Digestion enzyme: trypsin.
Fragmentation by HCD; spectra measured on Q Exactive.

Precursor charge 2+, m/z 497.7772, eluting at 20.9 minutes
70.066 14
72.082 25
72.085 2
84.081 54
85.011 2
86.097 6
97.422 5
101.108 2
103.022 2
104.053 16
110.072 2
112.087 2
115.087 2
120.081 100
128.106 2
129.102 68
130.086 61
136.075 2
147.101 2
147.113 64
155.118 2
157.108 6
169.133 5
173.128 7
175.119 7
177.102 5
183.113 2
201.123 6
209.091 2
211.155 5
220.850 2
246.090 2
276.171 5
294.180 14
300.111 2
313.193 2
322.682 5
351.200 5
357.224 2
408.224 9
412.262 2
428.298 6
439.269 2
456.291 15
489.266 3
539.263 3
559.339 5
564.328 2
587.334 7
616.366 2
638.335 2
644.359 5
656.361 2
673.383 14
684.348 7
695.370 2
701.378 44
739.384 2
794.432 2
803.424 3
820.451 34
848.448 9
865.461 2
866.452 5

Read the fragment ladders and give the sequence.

The precursor's neutral mass is 993.540 Da, given m/z 497.7772 and charge 2+.

We read the y series from the C-terminus, starting from water plus a proton (19.018):
y1 147.113: +128.095 = K
y2 294.180: +147.067 = F
y3 351.200: +57.020 = G
y4 408.224: +57.024 = G
y5 539.263: +131.039 = M
y6 638.335: +99.072 = V
y7 739.384: +101.049 = T
Remainder from the last y ion to MH+: 255.16 = possibly R + V (order not shown)

With a proton (1.007) as the starting point, the b ladder from the N-terminus reads:
b(n) 357.224: +356.217 = a gap, left open
b(n) 456.291: +99.067 = V
b(n) 587.334: +131.043 = M
b(n) 644.359: +57.025 = G
b(n) 701.378: +57.019 = G
b(n) 848.448: +147.070 = F
Delta (MH+ - H2O - last b): 128.09 = K

That gives {255.16}TVMGGFK; these steps do not settle the rest.

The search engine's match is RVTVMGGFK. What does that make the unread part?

255.16 Da is RV, whose residues add up to 255.170.
Its calculated mass is 993.543 Da, and the precursor gives 993.540.

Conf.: near certain
Annotated peaks: 120.081 (F immonium), 129.102 (y1-H2O), 147.113 (y1), 130.086 (y1-NH3), 84.081 (K-NH3 immonium), 701.378 (b7), 820.451 (y8-H2O), 72.082 (V immonium), 104.053 (M immonium), 456.291 (b4), 294.180 (y2), 673.383 (a7), 408.224 (y4), 848.448 (b8), 587.334 (b5), 173.128 (internal VT-CO), 684.348 (b7-NH3), 428.298 (a4), 201.123 (internal VT), 322.682 (b6++), 644.359 (b6), 276.171 (y2-H2O), 351.200 (y3), 559.339 (a5), 539.263 (y5), 489.266 (precursor-NH3++), 183.113 (internal VT-H2O), 112.087 (R-NH3 immonium), 246.090 (internal MGG), 739.384 (y7), 638.335 (y6), 101.108 (K immonium), 357.224 (b3), 439.269 (b4-NH3)